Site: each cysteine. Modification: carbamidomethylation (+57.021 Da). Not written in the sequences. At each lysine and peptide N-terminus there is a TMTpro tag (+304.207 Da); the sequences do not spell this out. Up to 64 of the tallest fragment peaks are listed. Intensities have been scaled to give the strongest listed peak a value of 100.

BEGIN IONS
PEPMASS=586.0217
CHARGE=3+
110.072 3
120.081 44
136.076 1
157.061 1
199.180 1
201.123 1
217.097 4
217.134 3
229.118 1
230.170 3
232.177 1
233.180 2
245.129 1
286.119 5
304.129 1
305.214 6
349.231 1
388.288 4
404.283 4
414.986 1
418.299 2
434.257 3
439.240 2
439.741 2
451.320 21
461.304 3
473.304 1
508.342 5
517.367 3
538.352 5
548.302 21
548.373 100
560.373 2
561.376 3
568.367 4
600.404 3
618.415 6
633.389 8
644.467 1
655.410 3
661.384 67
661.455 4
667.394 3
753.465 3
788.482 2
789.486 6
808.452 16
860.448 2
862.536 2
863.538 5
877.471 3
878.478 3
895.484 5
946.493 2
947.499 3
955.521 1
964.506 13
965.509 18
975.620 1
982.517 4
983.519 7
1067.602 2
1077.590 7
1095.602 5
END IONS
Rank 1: ENIFSSLIPK
Certainty: 99%
Other contenders: none
Chemical formula: C69[13C]14H136N14[15N]4O22
Monoisotopic mass: 1755.0428 Da
Error: +0.3 ppm
Bond coverage: 9 of 9
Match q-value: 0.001
Taxon: Python bivittatus
Measured neutral mass: 1755.043 Da
Order not fixed by the main ion series: none
Peaks accounted for:
120.081 → Imm-F
201.123 → internal SL
305.214 → tag ion
434.257 → b1
451.320 → y1
548.302 → b2
548.373 → y2
633.389 → a3
661.384 → b3
661.455 → y3
808.452 → b4
877.471 → b5-H2O
895.484 → b5
964.506 → b6-H2O
982.517 → b6
1067.602 → a7
1077.590 → b7-H2O
1095.602 → b7

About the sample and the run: organism=Python bivittatus. Recorded for this sample: material: heart ventricle tissue; mixed: pooled feeding timepoints (TMT multiplex). The digest was prepared with trypsin. Which instrument? Q Exactive HF-X. Note that fragments of known charge are reported as if singly charged.